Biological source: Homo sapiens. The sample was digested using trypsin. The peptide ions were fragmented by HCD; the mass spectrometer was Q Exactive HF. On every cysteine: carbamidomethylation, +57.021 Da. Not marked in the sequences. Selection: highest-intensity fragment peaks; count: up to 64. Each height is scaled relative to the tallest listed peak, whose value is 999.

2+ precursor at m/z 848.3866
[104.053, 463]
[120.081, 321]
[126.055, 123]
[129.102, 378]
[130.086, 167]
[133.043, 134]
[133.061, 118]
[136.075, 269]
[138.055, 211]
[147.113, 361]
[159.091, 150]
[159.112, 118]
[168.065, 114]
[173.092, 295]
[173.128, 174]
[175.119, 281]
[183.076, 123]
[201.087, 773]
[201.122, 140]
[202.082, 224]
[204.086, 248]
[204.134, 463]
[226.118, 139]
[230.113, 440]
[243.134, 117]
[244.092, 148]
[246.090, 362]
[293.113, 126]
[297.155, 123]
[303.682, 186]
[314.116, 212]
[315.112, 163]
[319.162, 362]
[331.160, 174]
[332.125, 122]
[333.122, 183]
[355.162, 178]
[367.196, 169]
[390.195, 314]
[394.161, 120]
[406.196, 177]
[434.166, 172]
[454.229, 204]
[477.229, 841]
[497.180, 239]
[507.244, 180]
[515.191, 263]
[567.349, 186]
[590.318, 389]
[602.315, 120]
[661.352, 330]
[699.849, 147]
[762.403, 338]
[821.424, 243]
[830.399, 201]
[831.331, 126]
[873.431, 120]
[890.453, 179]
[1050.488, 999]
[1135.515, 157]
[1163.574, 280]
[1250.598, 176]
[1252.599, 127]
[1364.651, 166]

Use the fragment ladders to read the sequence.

Charge 2+ and m/z 848.3866 put the neutral mass of the precursor at 1694.759 Da.

y series read C-terminus first; origin at water plus a proton (19.018):
y1 147.113: +128.095 = K
y2 204.134: +57.021 = G
y3 319.162: +115.028 = D
y4 390.195: +71.033 = A
y5 477.229: +87.034 = S
y6 590.318: +113.089 = L/I
y7 661.352: +71.034 = A
y8 762.403: +101.051 = T
y9 890.453: +128.050 = Q
y10 1050.488: +160.035 = C(+57.02)
y11 1163.574: +113.086 = L/I
y12 1250.598: +87.024 = S
y13 1364.651: +114.053 = N
The whole peptide (MH+) lies 331.11 above the last y ion, matching residues not identified by this step

For the b series, read from the N-terminus and start from a proton (1.007):
b2 201.087: +200.080 = a gap that may be A + E (this step gives no order)
b3 332.125: +131.038 = M

Together the steps give (200.080 Da)MNSLCQTALSADGK, with each open stretch written as its mass. Any L could be I.

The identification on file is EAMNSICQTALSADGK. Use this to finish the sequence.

EA weighs 200.080, for the gap of 200.080.
Whole peptide: calculated 1694.760 Da, measured 1694.759.

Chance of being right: 0.99
Peak annotations:
y10+	1050.488
y5+	477.229
b2+	201.087
y2+	204.134
immonium M	104.053
internal QT	230.113
y6+	590.318
y1-H2O+	129.102
y3+	319.162
internal MN	246.090
y1+	147.113
y8+	762.403
y7+	661.352
y4+	390.195
a2+	173.092
y11+	1163.574
b5-H2O+	515.191
internal NS	202.082
b3-H2O+	314.116
internal MNS	333.122
y9+	890.453
y12+	1250.598
internal SI-CO	173.128
y1-NH3+	130.086
y13+	1364.651
internal MNS-H2O	315.112
internal ADG	244.092
internal SI	201.122
immonium C(cam)	133.043
b2-H2O+	183.076
b3+	332.125
y9-NH3+	873.431